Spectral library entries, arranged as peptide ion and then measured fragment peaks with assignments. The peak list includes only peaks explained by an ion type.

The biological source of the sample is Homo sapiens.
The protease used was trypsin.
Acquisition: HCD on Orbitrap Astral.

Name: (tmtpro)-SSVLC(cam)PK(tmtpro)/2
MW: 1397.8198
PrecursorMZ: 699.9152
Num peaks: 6
305.212 59 cleaved tag
392.245 45 b1
451.316 43 y1
548.371 100 y2
691.427 29 b4
708.398 21 y3
Estimated confidence: 0.90

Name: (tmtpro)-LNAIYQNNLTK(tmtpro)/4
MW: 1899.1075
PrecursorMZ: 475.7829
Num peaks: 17
136.076 74 Y immonium
229.094 6 int(NN)
264.134 9 int(YQ-CO)
292.129 16 int(YQ)
305.216 11 cleaved tag
418.300 29 b1
451.319 72 y1
471.530 10 precursor-NH3++++
502.296 12 y6-H2O++
532.340 75 b2
552.367 95 y2
575.384 26 a3
603.378 100 b3
647.437 8 y3-H2O
699.440 9 b4-NH3
716.460 36 b4
875.528 11 y5-H2O
Estimated confidence: 0.99

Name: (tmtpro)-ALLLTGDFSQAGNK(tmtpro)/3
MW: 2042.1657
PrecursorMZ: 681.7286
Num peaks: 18
120.081 71 F immonium
216.096 15 int(SQ)
217.097 14 int(FS-H2O)
235.108 18 int(FS)
274.102 48 int(TGD)
287.135 9 int(SQA)
305.215 18 cleaved tag
376.249 24 b1
451.319 41 y1
489.335 44 b2
565.359 10 y2
602.417 100 b3
622.383 59 y3
676.049 12 precursor-NH3+++
693.418 46 y4
715.501 67 b4
816.557 10 b5
988.597 47 b7
Estimated confidence: 0.99

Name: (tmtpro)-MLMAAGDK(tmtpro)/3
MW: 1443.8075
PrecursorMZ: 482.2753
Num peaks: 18
143.082 7 int(AA)
203.085 6 int(MA)
244.091 5 int(AGD)
305.215 22 cleaved tag
436.254 45 b1
451.320 45 y1
521.349 5 a2
548.334 6 y2-H2O
549.338 100 b2
566.345 41 y2
605.357 7 y3-H2O
623.368 58 y3
652.383 5 a3
680.377 97 b3
694.404 21 y4
751.416 23 b4
765.443 8 y5
822.460 6 b5
Estimated confidence: 0.99

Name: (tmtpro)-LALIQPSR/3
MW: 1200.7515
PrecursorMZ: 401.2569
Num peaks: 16
158.092 14 y1-NH3
175.118 46 y1
245.128 8 y2-NH3
305.214 11 cleaved tag
359.202 53 y3
390.303 9 a1
418.297 46 b1
461.339 12 a2
469.249 21 y4-H2O
470.236 29 y4-NH3
487.260 62 y4
489.336 100 b2
600.341 8 y5
602.421 100 b3
715.504 14 b4
843.562 7 b5
Estimated confidence: 0.99